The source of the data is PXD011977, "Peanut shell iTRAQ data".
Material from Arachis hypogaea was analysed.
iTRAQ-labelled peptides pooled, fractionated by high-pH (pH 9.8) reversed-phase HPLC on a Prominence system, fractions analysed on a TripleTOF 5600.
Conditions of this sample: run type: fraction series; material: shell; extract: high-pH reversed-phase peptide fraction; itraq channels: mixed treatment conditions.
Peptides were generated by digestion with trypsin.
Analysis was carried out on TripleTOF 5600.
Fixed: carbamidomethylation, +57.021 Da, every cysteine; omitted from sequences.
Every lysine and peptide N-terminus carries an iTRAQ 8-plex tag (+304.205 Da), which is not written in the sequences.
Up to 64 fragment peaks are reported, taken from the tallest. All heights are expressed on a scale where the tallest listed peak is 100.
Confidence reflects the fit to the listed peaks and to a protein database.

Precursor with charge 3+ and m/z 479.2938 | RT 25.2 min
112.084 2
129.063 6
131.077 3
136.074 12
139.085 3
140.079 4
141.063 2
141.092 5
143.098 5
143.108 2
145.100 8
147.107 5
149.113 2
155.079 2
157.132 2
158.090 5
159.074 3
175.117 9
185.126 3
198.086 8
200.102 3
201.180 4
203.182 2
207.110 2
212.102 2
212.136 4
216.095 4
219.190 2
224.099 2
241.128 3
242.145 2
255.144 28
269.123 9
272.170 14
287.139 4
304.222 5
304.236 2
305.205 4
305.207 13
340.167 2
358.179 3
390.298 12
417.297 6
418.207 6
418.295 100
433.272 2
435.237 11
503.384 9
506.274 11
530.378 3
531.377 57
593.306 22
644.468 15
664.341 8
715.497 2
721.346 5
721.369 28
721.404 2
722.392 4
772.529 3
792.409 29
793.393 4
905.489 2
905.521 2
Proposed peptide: LIIAGASAYPR
Estimated probability: 99%
Alternatives: none
Mods: only the fixed ones; Molecular formula: C59[13C]7H110N17[15N]O17; Cleavages seen: 10 of 10
Labelled peaks:
136.074,immonium Y
158.090,y1-NH3
175.117,y1
200.102,int AGA
255.144,y2-NH3
272.170,y2
390.298,a1
418.207,y3-NH3
418.295,b1
435.237,y3
503.384,a2
506.274,y4
531.377,b2
593.306,y5
644.468,b3
664.341,y6
715.497,b4
721.369,y7
772.529,b5
792.409,y8
905.489,y9